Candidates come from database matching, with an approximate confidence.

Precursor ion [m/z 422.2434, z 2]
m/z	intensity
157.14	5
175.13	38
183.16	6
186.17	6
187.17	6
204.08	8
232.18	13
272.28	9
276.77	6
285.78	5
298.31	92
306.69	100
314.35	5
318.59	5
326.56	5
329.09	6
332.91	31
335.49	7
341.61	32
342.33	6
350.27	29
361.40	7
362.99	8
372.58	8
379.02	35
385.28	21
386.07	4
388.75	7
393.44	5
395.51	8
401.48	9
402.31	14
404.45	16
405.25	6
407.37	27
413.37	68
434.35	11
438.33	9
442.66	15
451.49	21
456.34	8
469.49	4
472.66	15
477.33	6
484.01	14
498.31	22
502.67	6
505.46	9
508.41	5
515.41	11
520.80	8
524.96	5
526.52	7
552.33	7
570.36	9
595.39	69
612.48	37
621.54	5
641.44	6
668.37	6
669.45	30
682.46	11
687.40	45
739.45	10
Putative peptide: SGSPIARR
Confidence: 85%
Could also be: RGDLLGGR (10%)
Different peptides fit this precursor.
Modified residues: none
Formula: C34H62N14O11
Precursor error: -0.0 ppm
Matched intensity: 41%
Precursor neutral mass: 842.472 Da
Order taken from the database: A6-R7
What each peak is for the first candidate:
ion	m/z
y1-H2O	157.14
y1	175.13
a3	204.08
b3	232.18
y5 2+	306.69
y2-NH3	314.35
y6 2+	350.27
y7 2+	379.02
y3-NH3	385.28
y3	402.31
p-H2O 2+	413.37
y4	515.41
y5	612.48
a7	641.44
b7	669.45
y6-NH3	682.46
y7-NH3	739.45

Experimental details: The sample was taken from Pogona vitticeps. The protease here was trypsin. The measurements were made on Orbitrap Fusion Lumos. MS2 resolution: low (0.5 m/z tolerance).